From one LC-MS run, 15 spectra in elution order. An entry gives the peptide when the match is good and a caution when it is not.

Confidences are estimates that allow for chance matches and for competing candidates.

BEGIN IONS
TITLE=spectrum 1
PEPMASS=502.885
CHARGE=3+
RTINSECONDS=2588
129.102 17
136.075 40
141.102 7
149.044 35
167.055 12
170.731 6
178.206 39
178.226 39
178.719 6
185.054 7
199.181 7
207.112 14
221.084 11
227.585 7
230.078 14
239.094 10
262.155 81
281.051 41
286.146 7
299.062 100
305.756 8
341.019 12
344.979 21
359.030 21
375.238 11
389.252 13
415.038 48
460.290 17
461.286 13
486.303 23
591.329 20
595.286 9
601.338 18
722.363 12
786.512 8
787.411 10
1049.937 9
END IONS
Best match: DNSTM[+15.9949]GYMMAK[+114.0429]K (80%) or DNSTMGYM[+15.9949]MAK[+114.0429]K (5%)
What each peak is (top candidate): y1-H2O 129.10, immonium Y 136.08, b2 230.08, y2 389.25, y3 460.29, y4 591.33, y5 722.36

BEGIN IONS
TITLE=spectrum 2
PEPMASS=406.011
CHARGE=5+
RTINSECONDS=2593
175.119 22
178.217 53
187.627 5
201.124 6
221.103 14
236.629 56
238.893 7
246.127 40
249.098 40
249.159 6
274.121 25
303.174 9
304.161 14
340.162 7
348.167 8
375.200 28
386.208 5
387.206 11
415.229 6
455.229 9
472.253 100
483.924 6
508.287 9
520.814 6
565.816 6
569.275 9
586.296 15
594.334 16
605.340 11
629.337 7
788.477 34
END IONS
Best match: [-17.0265]-QHVPEQHPK[+114.0429]DKPSFVR (60%) or [-17.0265]-QHVPEQHPKDK[+114.0429]PSFVR (30%)
What each peak is (top candidate): y1 175.12, a2 221.10, b2 249.10, y5++ 303.17, b3 348.17, y4 508.29, y9++ 594.33, y5 605.34

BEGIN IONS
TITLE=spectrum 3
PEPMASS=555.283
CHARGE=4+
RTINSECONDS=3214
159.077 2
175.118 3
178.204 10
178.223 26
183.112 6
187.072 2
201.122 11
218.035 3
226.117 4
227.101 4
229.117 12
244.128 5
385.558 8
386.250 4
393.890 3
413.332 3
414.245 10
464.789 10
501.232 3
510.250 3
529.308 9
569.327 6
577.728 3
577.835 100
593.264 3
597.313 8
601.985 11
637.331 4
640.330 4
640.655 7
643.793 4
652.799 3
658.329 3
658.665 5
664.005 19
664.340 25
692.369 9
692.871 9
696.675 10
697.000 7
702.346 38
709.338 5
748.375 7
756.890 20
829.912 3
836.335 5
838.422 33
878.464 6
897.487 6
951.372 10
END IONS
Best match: LDADKYENDPELEK[+114.0429]IRR (99%)
Chemical formula: C94H152N28O34 | Backbone bonds with an ion: 11 of 16 | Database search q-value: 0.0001
What each peak is: internal DA-CO 159.08, y1 175.12, internal DA 187.07, a2 201.12, internal PE 227.10, b2 229.12, internal DK 244.13, y8+++ 385.56, y6++ 464.79, y7++ 529.31, y8-NH3++ 569.33, y8++ 577.84, y13+++ 601.99, y14+++ 640.33, y15+++ 664.01, y15+++ 13C 664.34, y10++ 692.37, y10++ 13C 692.87, y16+++ 702.35, y11-NH3++ 748.38, y11++ 756.89, y12-NH3++ 829.91, y12++ 838.42

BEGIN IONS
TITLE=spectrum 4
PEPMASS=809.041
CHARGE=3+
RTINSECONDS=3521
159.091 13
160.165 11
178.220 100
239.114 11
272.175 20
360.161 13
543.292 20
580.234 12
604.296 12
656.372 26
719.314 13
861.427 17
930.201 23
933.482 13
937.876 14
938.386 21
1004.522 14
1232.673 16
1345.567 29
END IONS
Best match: WLTK[+114.0429]C[+57.0215]ADDSETANYISAHTK (60%)
What each peak is: immonium W 159.09, a2 272.18, y5 543.29, y6 656.37, y8 933.48, y9 1004.52

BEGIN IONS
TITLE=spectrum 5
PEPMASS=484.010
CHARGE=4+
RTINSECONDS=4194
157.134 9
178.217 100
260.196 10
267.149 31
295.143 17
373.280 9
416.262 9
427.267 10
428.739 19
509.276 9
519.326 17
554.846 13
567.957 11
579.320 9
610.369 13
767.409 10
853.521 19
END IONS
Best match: FFADDTQAALTK[+114.0429]HLLK (90%)
Chemical formula: C88H137N23O26 | Backbone bonds with an ion: 6 of 15 | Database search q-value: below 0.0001
What each peak is: y2 260.20, a2 267.15, b2 295.14, y3 373.28, y6++ 427.27, y8++ 519.33, y9++ 554.85, y10-NH3++ 610.37, y6 853.52

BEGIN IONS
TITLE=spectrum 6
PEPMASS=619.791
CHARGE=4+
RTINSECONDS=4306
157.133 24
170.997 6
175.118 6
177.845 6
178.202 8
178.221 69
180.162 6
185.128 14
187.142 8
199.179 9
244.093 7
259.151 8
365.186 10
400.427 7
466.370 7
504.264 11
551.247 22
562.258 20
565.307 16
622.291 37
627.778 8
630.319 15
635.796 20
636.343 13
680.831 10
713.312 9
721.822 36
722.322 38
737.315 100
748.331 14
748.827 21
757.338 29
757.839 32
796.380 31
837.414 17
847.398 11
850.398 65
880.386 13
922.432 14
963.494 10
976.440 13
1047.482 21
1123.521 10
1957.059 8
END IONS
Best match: HGK[+114.0429]ELGGESNFGDALLDAGESMK (90%)
Chemical formula: C103H162N30O39S | Backbone bonds with an ion: 10 of 22 | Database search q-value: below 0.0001
What each peak is: internal AL-CO 157.13, internal AL 185.13, internal GGE 244.09, y3 365.19, y5 551.25, b10++ 562.26, y6 622.29, b11++ 635.80, b13-NH3++ 713.31, b13++ 721.82, b13++ 13C 722.32, y7 737.32, b14-H2O++ 748.33, b14-NH3++ 748.83, b14++ 757.34, b14++ 13C 757.84, y8 850.40, b8 922.43, y9 963.49, b20-H2O++ 1047.48, b10 1123.52

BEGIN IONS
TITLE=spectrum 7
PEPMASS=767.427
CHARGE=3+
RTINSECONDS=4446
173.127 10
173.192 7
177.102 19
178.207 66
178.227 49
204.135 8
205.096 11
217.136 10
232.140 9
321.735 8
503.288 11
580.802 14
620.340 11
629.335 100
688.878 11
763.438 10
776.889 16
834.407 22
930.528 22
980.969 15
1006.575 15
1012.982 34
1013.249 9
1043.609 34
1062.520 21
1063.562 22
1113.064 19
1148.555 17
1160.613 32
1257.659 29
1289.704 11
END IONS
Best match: KPELVISYLPPGMASKINTK[+114.0429] (30%) or KPELVISYLPPGMASK[+114.0429]INTK (30%)
What each peak is (top candidate): y10++ 580.80, y11-H2O++ 620.34, y11++ 629.34, b8 930.53, b9 1043.61, y9 1063.56, y10 1160.61, y11 1257.66

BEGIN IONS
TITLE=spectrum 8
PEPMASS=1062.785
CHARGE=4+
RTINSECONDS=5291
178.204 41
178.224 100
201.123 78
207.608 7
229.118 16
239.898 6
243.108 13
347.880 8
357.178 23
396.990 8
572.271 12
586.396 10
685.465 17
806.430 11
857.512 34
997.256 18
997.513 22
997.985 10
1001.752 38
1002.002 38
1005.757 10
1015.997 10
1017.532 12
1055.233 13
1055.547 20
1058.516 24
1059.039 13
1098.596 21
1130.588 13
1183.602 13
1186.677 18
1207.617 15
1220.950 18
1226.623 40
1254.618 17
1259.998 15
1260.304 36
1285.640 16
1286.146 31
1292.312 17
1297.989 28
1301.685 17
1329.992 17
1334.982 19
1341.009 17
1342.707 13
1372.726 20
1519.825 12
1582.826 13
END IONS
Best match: DIQNTQC[+57.0215]LLNVEHLSAGC[+57.0215]PHVTLQFADSK[+114.0429]GDVGLGLVK (90%)
Chemical formula: C182H295N53O60S2 | Backbone bonds with an ion: 14 of 37 | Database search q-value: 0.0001
What each peak is: a2 201.12, b2 229.12, b3 357.18, b5 572.27, y6 586.40, y7 685.47, y9 857.51, y36++++ 1005.76, precursor-NH3++++ 1058.52, y32+++ 1183.60, y11 1186.68, y34+++ 1260.00, y24++ 1285.64, y24++ 13C 1286.15, y35+++ 1297.99, y12 1301.69, b36+++ 1334.98, y13 1372.73, y14 1519.83

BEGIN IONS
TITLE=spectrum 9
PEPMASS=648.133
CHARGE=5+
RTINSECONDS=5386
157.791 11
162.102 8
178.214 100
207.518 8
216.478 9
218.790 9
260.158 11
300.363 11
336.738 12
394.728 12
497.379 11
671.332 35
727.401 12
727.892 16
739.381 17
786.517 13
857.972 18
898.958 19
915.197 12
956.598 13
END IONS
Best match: K[+114.0429]TLLIVSHDQGFLDDVC[+57.0215]TDIIHLDAQR (60%)
What each peak is: y11++ 671.33, b12++ 727.40, y6 739.38, b15++ 898.96

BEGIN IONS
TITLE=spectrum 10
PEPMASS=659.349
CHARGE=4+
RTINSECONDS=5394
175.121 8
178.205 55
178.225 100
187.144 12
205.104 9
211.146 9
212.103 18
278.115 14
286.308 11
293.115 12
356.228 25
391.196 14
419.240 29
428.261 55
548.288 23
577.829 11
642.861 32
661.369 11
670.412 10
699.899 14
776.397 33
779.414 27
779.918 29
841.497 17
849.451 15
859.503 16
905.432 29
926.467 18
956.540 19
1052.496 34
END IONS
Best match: K[+114.0429]LVQTTYEC[+57.0215]LMQAIDAVKPGVR (90%)
Chemical formula: C114H192N32O35S2 | Backbone bonds with an ion: 6 of 21 | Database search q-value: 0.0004
What each peak is: y1 175.12, b2 356.23, y4 428.26, y12++ 642.86, y14++ 779.41, y14++ 13C 779.92, y8 841.50

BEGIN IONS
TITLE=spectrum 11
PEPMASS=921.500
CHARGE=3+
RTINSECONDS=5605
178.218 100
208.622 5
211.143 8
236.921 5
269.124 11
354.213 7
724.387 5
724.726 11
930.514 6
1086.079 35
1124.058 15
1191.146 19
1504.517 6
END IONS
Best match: NGPLPIPSEGSGFTK[+114.0429]LHLVESLLSR (60%)
What each peak is: b3 269.12, y19++ 1086.08, y21++ 1191.15

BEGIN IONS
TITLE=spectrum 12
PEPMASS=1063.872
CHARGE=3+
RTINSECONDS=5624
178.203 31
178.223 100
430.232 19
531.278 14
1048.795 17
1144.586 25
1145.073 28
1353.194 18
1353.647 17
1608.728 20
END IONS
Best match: LSDGIGVM[+15.9949]LPQVLK[+114.0429]GMTSESDSIGLTPGEK (60%)
What each peak is: y4 430.23, y5 531.28, y21++ 1144.59, b21++ 1145.07, y16 1608.73

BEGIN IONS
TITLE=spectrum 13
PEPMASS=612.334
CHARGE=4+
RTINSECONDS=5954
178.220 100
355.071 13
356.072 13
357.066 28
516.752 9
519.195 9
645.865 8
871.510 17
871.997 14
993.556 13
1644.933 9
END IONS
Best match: AVQYNEPLK[+114.0429]VFLHLADIYAK (45%) or AVQYNEPLKVFLHLADIYAK[+114.0429] (15%)
What each peak is (top candidate): y14++ 871.51, y13 1644.93

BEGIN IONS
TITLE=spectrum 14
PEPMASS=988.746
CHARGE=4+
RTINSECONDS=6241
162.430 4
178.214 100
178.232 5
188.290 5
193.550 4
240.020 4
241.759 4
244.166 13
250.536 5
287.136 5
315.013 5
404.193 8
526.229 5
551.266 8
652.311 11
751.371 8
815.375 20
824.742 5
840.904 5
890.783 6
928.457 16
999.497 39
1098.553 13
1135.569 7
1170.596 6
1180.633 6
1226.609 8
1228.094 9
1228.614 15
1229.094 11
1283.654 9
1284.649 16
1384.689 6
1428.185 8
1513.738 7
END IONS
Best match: AGQEMSLAALK[+114.0429]QHDPYITSIADLTGQVALYTFC[+57.0215]PK (90%)
Chemical formula: C175H275N45O55S2 | Backbone bonds with an ion: 13 of 34 | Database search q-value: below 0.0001
What each peak is: y2 244.17, internal TGQ 287.14, y3 404.19, y4 551.27, y5 652.31, y6 815.38, y7 928.46, y8 999.50, y9 1098.55, b21++ 1170.60, y10 1226.61, b22++ 1228.09, y22-NH3++ 1228.61, y11 1283.65, b23++ 1284.65, y12 1384.69

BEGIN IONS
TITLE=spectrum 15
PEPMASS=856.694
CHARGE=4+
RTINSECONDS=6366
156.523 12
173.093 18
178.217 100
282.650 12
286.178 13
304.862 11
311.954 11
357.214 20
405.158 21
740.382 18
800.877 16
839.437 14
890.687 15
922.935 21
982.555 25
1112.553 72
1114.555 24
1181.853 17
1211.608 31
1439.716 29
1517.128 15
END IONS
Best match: TALALAIAQELGSK[+114.0429]VPFC[+57.0215]PMVGSEVYSTEIK (90%)
Chemical formula: C152H247N37O48S2 | Backbone bonds with an ion: 9 of 30 | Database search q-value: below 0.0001
What each peak is: b2 173.09, b3 286.18, b4 357.21, internal PFC[+57.0215] 405.16, y6 740.38, y7 839.44, b10 982.56, y10 1112.55, y11 1211.61, y13 1439.72

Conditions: In terms of species, the sample is from Homo sapiens. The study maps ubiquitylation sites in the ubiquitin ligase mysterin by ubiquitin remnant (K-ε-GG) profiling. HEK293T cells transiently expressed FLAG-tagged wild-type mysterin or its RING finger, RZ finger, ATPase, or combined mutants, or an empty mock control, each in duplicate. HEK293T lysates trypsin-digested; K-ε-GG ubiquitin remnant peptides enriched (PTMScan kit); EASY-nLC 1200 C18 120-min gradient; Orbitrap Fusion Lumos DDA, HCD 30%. Digestion protease: trypsin. Fragmentation was carried out by HCD, with Orbitrap Fusion Lumos as the instrument.